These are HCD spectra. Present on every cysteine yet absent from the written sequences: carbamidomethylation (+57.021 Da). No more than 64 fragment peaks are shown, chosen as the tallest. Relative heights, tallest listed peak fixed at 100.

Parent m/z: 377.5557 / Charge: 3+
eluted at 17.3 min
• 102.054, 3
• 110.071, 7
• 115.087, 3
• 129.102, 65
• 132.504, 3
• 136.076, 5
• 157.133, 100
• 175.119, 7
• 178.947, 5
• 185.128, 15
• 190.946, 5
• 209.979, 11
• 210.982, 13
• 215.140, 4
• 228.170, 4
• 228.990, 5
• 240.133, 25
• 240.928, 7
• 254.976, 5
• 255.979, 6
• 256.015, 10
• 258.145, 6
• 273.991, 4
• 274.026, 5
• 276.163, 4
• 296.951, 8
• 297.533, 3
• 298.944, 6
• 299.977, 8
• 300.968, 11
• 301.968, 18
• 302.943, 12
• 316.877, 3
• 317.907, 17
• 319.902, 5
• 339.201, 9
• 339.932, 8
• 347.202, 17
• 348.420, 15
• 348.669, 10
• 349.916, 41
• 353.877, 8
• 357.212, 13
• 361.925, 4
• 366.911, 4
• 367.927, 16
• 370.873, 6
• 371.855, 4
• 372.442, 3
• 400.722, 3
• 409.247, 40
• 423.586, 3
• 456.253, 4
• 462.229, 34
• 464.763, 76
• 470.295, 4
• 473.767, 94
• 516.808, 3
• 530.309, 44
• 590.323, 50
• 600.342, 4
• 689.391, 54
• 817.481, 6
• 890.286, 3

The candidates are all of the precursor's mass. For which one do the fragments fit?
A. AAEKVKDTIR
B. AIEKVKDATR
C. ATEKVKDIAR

Answer: B
Counting the matched b and y ions gives 2 for A, 11 for B and 2 for C.

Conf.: 0.99
Assigned peaks:
* 102.054 = imm(E)
* 157.133 = a2
* 175.119 = y1
* 185.128 = b2
* 228.170 = internal KV
* 240.133 = internal EK-H2O
* 258.145 = internal EK
* 276.163 = y2
* 339.201 = internal EKV-H2O
* 347.202 = y3
* 353.877 = y9+++
* 357.212 = internal EKV
* 409.247 = y7++
* 462.229 = y4
* 464.763 = y8-H2O++
* 470.295 = internal IEKV
* 473.767 = y8++
* 530.309 = y9++
* 590.323 = y5
* 689.391 = y6
* 817.481 = y7